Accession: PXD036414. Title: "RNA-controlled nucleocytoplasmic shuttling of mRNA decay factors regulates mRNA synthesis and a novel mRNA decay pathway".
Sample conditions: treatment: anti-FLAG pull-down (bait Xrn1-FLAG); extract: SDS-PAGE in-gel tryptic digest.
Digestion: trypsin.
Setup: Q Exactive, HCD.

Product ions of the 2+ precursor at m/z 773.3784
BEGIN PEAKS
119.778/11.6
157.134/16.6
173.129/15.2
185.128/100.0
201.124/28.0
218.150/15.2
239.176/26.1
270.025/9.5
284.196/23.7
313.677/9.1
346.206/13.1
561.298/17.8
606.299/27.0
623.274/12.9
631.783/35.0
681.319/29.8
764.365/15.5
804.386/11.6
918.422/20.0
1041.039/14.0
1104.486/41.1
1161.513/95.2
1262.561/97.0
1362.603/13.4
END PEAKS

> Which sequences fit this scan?
IAVTGGENNENTQAK
Estimated confidence: 99%

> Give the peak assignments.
{"157.134": "a2", "185.128": "b2", "201.124": "y2-NH3", "218.150": "y2", "284.196": "b3", "346.206": "y3", "561.298": "y5", "623.274": "y12-NH3^2", "631.783": "y12^2", "681.319": "y13^2", "764.365": "precursor-H2O^2", "804.386": "y7", "918.422": "y8", "1104.486": "y10", "1161.513": "y11", "1262.561": "y12"}

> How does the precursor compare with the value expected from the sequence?
Compared with the calculated m/z (773.3788), the error amounts to -0.5 ppm.

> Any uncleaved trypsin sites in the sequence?
There are none.

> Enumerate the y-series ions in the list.
y2, y3, y5, y7, y8, y10, y11, y12 and y13.

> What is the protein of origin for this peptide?
Increased sodium tolerance protein 2 (IST2, P38250), residues 802 to 816.